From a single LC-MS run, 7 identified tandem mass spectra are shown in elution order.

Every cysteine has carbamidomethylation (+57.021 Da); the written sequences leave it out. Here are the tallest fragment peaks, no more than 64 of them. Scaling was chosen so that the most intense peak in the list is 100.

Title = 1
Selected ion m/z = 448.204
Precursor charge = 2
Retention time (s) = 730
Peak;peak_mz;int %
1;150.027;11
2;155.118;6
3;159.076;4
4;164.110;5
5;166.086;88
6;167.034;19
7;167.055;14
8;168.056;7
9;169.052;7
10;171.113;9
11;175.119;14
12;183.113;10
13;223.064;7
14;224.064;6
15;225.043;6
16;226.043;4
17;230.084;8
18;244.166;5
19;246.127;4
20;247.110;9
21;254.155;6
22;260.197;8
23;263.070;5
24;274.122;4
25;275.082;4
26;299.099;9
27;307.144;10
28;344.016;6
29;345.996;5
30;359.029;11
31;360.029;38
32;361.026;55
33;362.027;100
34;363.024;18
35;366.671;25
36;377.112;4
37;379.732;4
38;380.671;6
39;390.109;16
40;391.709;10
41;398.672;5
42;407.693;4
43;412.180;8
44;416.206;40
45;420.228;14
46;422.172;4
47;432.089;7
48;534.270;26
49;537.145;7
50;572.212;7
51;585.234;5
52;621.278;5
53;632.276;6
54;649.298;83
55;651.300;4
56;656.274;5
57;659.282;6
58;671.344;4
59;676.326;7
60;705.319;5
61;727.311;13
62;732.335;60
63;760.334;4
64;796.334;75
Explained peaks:
260.197 → y2 +LK
420.228 → y3 +C
534.270 → y4 +N
649.298 → y5 +D
796.334 → y6 +M(ox)
398.672 → y6++
247.110 → b2 +VM(ox)
632.276 → y5-NH3
732.335 → y6-CH4SO
366.671 → y6-CH4SO++
183.113 → b2-CH4SO
412.180 → b4-CH4SO
572.212 → b5-CH4SO
416.206 → parent-CH4SO++
377.112 → M(ox)DN internal
390.109 → DNC internal
537.145 → M(ox)DNC internal
Top candidate: VM(ox)DNCLK (confidence 0.99)
Elemental formula: C35H62N10O13S2

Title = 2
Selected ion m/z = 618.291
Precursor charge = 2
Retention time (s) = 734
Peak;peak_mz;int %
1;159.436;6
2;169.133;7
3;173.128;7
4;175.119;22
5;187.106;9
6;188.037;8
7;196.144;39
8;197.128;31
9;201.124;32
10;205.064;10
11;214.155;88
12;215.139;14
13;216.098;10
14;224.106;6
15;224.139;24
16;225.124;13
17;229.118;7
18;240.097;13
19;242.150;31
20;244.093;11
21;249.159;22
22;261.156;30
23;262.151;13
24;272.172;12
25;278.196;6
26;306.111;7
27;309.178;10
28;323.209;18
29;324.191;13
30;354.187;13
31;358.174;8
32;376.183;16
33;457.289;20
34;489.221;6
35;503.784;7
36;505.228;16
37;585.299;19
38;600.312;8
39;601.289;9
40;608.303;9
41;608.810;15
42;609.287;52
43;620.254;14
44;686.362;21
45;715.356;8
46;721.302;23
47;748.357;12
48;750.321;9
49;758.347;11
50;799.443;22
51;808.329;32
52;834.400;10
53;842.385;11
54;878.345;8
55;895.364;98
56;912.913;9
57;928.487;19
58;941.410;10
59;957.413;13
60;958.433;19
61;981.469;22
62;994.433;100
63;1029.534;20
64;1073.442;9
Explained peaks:
261.156 → y2 +NK
376.183 → y3 +D
505.228 → y4 +E
620.254 → y5 +D
721.302 → y6 +T
808.329 → y7 +S
895.364 → y8 +S
994.433 → y9 +V
242.150 → b2 +QI
358.174 → y3-H2O
878.345 → y8-NH3
224.139 → b2-H2O
225.124 → b2-NH3
323.209 → b3-H2O
324.191 → b3-NH3
842.385 → b8-H2O
957.413 → b9-H2O
214.155 → a2
609.287 → parent-H2O++
187.106 → VS internal
Top candidate: QIVSSTDEDNK (confidence 0.99)
Elemental formula: C49H82N14O23

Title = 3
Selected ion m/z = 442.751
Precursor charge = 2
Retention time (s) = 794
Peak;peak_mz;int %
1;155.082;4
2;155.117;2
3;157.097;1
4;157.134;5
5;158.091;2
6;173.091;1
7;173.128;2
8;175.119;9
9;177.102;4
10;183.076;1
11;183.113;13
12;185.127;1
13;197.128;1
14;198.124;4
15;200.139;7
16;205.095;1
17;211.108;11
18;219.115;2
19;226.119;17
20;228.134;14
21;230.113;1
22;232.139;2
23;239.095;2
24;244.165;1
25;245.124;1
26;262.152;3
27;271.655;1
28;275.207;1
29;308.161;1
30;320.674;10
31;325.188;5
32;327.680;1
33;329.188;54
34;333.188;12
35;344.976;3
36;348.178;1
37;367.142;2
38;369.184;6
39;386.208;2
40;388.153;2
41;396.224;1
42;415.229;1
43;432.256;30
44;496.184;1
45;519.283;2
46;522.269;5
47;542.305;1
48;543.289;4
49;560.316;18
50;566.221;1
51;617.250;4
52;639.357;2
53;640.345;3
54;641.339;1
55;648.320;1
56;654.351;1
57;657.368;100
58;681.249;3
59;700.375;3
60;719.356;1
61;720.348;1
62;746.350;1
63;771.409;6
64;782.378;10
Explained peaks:
175.119 → y1 +R
262.152 → y2 +S
333.188 → y3 +A
432.256 → y4 +V
560.316 → y5 +Q
657.368 → y6 +P
329.188 → y6++
771.409 → y7 +N
386.208 → y7++
228.134 → b2 +IN
325.188 → b3 +P
158.091 → y1-NH3
245.124 → y2-NH3
415.229 → y4-NH3
542.305 → y5-H2O
543.289 → y5-NH3
271.655 → y5-H2O++
639.357 → y6-H2O
640.345 → y6-NH3
320.674 → y6-NH3++
211.108 → b2-NH3
308.161 → b3-NH3
200.139 → a2
198.124 → PQ-CO internal
226.119 → PQ internal
396.224 → PQVA internal
Top candidate: INPQVASR (confidence 0.99)
Elemental formula: C37H65N13O12

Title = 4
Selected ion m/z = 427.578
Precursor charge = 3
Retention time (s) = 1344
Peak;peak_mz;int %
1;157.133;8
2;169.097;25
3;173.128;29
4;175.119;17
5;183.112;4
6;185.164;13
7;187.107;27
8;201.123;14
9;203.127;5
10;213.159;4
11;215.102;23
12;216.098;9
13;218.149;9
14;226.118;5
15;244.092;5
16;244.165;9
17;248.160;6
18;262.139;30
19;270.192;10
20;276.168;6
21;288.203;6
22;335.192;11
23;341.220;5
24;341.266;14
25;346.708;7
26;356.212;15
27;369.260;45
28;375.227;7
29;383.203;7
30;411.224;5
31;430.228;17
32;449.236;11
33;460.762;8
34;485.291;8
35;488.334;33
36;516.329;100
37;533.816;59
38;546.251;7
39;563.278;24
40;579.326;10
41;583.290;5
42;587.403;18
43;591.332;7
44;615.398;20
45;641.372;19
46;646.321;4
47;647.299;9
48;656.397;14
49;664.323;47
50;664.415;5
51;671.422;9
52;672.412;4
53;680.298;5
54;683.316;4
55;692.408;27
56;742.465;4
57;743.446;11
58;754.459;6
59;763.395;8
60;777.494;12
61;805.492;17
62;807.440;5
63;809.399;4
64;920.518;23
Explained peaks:
262.139 → y2 +DK
375.227 → y3 +I
485.291 → y8++
533.816 → y9++ +P
356.212 → y9+++
591.332 → y10++ +D
215.102 → b2 +VD
187.107 → a2
Top candidate: VDPERPVLIDK (confidence 0.98)
Elemental formula: C57H97N15O18

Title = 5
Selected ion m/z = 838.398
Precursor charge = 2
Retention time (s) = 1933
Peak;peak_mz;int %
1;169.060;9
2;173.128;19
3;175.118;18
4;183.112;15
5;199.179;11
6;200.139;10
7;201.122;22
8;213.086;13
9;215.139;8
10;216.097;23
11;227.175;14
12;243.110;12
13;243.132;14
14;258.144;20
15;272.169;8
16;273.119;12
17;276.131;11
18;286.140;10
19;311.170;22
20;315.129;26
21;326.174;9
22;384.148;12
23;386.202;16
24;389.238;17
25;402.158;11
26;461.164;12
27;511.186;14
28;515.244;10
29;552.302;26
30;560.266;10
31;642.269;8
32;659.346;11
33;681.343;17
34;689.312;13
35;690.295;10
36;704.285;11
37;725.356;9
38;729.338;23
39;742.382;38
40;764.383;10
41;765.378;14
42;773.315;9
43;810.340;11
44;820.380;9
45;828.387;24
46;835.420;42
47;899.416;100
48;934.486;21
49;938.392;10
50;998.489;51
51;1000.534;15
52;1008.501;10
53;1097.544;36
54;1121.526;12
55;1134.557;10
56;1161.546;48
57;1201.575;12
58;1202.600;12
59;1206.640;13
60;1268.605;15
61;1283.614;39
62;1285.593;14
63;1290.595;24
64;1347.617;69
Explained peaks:
389.238 → y3 +LEK
552.302 → y4 +Y
681.343 → y5 +E
828.387 → y6 +M(ox)
899.416 → y7 +A
998.489 → y8 +V
1161.546 → y9 +Y
1290.595 → y10 +E
1347.617 → y11 +G
201.122 → b2 +LS
386.202 → b4 +QG
515.244 → b5 +E
258.144 → y2-H2O
764.383 → y6-CH4SO
835.420 → y7-CH4SO
934.486 → y8-CH4SO
1097.544 → y9-CH4SO
1283.614 → y11-CH4SO
729.338 → y12-H2O++
183.112 → b2-H2O
311.170 → b3-H2O
173.128 → a2
215.139 → LE-CO internal
216.097 → SQ internal
243.132 → LE internal
273.119 → SQG internal
315.129 → QGE internal
402.158 → SQGE internal
511.186 → AM(ox)EY internal
Top candidate: LSQGEYVAM(ox)EYLEK (confidence 0.99)
Elemental formula: C74H114N16O26S

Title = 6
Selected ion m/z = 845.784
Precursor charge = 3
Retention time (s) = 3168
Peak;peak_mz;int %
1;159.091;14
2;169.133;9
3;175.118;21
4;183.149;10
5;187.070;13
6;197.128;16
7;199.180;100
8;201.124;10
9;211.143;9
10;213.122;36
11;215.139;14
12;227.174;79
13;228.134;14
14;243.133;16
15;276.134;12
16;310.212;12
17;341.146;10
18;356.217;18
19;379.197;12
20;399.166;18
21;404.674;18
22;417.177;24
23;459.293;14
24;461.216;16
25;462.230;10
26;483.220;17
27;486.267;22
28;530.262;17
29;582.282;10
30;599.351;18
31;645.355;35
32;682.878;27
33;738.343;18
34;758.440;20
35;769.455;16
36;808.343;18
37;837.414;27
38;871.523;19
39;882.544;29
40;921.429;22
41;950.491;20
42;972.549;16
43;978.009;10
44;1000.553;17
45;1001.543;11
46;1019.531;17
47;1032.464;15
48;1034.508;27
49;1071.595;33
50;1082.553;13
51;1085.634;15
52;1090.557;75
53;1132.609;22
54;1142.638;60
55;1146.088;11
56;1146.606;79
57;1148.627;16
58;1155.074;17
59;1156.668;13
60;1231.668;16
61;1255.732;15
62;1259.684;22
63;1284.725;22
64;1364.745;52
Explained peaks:
738.343 → y6
837.414 → y7 +V
950.491 → y8 +I
1146.606 → y10 +PV
1259.684 → y11 +L
978.009 → y17++
1090.557 → y19++ +PQ
1155.074 → y20++ +E
227.174 → b2 +LL
356.217 → b3 +E
582.282 → b10++
1146.088 → y20-H2O++
199.180 → a2
310.212 → LPV internal
341.146 → PQD internal
Top candidate: LLEPQDCVAHILPVIVNFSQDK (confidence 0.90)
Elemental formula: C114H183N29O34S

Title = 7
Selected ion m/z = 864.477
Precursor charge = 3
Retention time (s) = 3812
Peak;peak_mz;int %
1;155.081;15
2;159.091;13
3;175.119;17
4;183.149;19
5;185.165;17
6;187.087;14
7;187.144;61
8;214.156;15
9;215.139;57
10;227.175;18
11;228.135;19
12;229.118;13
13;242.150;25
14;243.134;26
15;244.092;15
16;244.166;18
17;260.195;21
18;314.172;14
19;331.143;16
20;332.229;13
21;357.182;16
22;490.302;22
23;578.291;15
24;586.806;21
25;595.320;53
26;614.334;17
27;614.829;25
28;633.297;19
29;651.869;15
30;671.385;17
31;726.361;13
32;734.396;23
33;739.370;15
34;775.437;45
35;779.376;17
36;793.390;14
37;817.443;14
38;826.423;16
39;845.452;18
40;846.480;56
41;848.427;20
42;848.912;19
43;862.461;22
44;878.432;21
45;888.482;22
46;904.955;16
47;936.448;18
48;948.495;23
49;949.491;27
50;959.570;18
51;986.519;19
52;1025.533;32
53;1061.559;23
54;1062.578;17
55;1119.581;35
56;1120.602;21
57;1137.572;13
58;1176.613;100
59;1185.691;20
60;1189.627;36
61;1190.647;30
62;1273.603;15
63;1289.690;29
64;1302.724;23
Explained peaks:
260.195 → y2 +LK
490.302 → y4 +MV
775.437 → y7 +GVE
846.480 → y8 +A
959.570 → y9 +L
1119.581 → y10 +C
1176.613 → y11 +G
1289.690 → y12 +L
948.495 → b9
1061.559 → b10 +L
1189.627 → b11 +Q
595.320 → b11++
1302.724 → b12 +L
651.869 → b12++
586.806 → b11-NH3++
228.135 → AGV internal
242.150 → LAG internal
331.143 → LGC internal
949.491 → b9 13C
Top candidate: IGHLGNLNELQLLGCLAGVEMVLK (confidence 0.90)
Elemental formula: C114H195N31O33S2

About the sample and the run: Source species: Nicotiana benthamiana. Proteolysis: trypsin. Data were collected with HCD fragmentation on Q Exactive.